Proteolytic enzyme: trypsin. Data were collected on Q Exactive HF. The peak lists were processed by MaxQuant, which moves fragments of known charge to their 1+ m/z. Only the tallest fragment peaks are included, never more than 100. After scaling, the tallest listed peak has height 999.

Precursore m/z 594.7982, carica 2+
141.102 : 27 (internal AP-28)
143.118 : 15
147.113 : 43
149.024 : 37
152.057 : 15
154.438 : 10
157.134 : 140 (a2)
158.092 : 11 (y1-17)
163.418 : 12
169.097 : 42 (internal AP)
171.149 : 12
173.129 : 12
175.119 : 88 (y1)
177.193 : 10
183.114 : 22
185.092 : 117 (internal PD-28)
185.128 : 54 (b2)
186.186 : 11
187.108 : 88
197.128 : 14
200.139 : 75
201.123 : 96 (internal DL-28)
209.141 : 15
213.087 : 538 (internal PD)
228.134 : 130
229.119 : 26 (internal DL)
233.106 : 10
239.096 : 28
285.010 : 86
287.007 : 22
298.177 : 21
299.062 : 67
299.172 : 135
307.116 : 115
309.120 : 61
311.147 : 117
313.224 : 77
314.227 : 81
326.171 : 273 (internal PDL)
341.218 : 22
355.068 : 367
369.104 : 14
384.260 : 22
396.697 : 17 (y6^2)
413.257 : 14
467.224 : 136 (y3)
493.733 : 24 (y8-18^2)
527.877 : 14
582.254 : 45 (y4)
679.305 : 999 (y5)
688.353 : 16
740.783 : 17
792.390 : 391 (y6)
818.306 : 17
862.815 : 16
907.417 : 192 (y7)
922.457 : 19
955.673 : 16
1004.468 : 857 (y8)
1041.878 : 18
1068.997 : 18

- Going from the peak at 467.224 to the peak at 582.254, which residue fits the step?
  The interval measures 115.030 and matches aspartate (D), residue mass 115.027.

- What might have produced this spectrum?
  IAPDLPDYER
Confidence: 0.99
Alternative assignments: none found